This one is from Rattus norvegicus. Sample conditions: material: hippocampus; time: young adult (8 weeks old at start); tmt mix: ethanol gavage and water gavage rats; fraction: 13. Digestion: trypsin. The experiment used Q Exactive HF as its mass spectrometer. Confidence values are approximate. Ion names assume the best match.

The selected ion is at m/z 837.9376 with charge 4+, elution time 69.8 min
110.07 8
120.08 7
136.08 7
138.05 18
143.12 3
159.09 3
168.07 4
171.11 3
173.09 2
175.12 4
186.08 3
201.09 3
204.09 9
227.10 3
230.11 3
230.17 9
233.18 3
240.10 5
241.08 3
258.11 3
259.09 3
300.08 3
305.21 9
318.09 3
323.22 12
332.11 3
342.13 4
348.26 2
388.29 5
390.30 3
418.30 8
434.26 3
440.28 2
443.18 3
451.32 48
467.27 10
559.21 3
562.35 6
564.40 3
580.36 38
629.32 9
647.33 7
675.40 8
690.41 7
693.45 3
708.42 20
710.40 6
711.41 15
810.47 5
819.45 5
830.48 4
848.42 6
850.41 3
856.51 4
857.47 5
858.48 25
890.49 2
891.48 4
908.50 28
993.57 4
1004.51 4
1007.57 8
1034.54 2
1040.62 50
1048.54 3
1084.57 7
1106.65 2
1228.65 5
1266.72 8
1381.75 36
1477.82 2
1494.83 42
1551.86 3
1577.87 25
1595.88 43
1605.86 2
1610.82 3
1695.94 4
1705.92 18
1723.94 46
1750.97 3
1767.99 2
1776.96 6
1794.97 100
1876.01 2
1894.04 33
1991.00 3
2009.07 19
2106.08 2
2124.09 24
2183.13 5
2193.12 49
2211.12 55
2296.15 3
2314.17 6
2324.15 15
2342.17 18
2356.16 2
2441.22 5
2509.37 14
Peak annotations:
b11	1794.97
b15	2211.12
b4	1040.62
b15-H2O	2193.12
y1	451.32
b10	1723.94
b9	1595.88
b8	1494.83
y2	580.36
b7	1381.75
b12	1894.04
y5	908.50
b9-H2O	1577.87
b14	2124.09
y3	708.42
b13	2009.07
b10-H2O	1705.92
b16	2342.17
b16-H2O	2324.15
cleaved tag	305.21
y6	1007.57
b6	1266.72
y3-H2O	690.41
b11-H2O	1776.96
a16	2314.17
y2-H2O	562.35
y4-H2O	819.45
a15	2183.13
b17	2441.22
internal EQ-H2O	240.10
a10	1695.94
y5-NH3	891.48
internal PED	342.13
internal AV	171.11
internal DDS	318.09
b1	434.26
internal AE	201.09
internal PE	227.10
internal TQ	230.11
internal EQ	258.11
internal AV-CO	143.12
internal DDS-H2O	300.08
b14-H2O	2106.08
internal AE-CO	173.09
y5-H2O	890.49
Shortlist:
1. (tmtpro)-ESSK(tmtpro)PEDLTQAVDDSMVAEQEK(tmtpro) (99%)
Formula: C123[13C]21H237N29[15N]6O52S | Theoretical neutral mass: 3347.7224 Da | Mass error: -0.3 ppm | Explained intensity: 73% | Bonds covered: 17 of 21 | Precursor neutral mass: 3347.721 Da | Order not shown by the fragments: S2-K4, P5-E6, A18-E19